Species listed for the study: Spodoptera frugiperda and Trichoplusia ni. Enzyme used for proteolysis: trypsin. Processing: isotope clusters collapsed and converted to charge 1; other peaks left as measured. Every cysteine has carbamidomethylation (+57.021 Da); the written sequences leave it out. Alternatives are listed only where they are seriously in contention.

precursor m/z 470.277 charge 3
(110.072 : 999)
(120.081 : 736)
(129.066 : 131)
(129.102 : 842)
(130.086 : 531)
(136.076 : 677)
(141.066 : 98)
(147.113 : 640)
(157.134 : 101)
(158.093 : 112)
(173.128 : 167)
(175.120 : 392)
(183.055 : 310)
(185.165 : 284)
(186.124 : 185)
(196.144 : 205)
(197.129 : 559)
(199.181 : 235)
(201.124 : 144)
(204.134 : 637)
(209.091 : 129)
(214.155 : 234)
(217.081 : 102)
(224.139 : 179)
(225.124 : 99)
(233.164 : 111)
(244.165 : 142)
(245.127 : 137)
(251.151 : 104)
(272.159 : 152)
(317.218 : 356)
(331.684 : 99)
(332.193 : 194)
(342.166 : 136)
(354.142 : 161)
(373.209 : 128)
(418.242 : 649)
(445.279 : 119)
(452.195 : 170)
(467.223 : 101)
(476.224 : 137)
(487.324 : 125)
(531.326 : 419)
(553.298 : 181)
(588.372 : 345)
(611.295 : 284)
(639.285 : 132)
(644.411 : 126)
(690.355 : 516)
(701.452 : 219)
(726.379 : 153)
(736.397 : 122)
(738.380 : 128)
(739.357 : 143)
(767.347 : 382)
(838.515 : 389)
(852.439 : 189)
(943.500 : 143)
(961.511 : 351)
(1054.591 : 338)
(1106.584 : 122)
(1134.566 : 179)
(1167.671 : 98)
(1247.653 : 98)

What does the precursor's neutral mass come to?
The expression (m/z − 1.00728) × 3 evaluates to 1407.809 Da.

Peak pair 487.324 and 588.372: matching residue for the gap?
Gap of 101.048 observed, consistent with residue mass 101.048 for threonine (T).

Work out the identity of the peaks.
147.11 (y_1), 204.13 (y_2), 317.22 (y_3), 487.32 (y_5), 244.17 (y_5(2+)), 588.37 (y_6), 701.45 (y_7), 838.52 (y_8), 1054.59 (y_10), 1167.67 (y_11), 129.10 (y_1-18), 130.09 (y_1-17), 186.12 (y_2-18), 224.14 (b_2-18), 225.12 (b_2-17), 553.30 (b_5-18), 690.36 (b_6-18), 961.51 (b_9-18), 214.16 (a_2), 272.16 (internal-LTG), 354.14 (internal-SEH), 467.22 (internal-LSEH), 110.07 (immonium H)

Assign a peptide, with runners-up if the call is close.
QLLSEHLTGILGK 99%

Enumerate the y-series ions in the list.
y1, y2, y3, y5, y6, y7, y8, y10 and y11.

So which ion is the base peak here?
The ion observed at m/z 110.072 is immonium H. It represents the immonium ion of histidine.

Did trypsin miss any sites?
No missed sites.